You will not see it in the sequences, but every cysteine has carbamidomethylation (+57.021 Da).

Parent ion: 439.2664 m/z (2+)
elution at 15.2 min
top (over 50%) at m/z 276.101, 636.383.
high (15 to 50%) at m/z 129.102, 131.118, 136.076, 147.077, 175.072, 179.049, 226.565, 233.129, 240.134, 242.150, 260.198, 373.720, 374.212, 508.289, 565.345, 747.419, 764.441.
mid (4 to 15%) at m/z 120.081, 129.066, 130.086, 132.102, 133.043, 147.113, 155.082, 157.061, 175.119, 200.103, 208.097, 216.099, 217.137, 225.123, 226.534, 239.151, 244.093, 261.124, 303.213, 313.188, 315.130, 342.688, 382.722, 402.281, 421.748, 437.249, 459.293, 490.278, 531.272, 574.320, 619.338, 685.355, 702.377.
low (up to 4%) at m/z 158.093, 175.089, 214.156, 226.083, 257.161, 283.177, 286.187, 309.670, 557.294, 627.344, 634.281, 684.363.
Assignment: IQAYVRK [high]
Mods: none
Matched intensity: 41%
Backbone bonds with an ion: 6 of 6
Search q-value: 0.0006
Species: Fervidobacterium changbaicum
Residues the ladder does not order: none
Matched peaks:
y1-H2O	129.102
y1-NH3	130.086
immonium Y	136.076
y1	147.113
a2	214.156
b2-NH3	225.123
b2	242.150
y4 2+	283.177
y2-NH3	286.187
y2	303.213
b3	313.188
y6-NH3 2+	374.212
y6 2+	382.722
y3	402.281
int(AYVR)	490.278
y4	565.345
y5	636.383
y6-NH3	747.419
y6	764.441

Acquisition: Species: Fervidobacterium changbaicum. Sample details: strain: CBS-1; genome: CP026721. The peptides result from digestion with trypsin. The instrument was Orbitrap Exploris 480.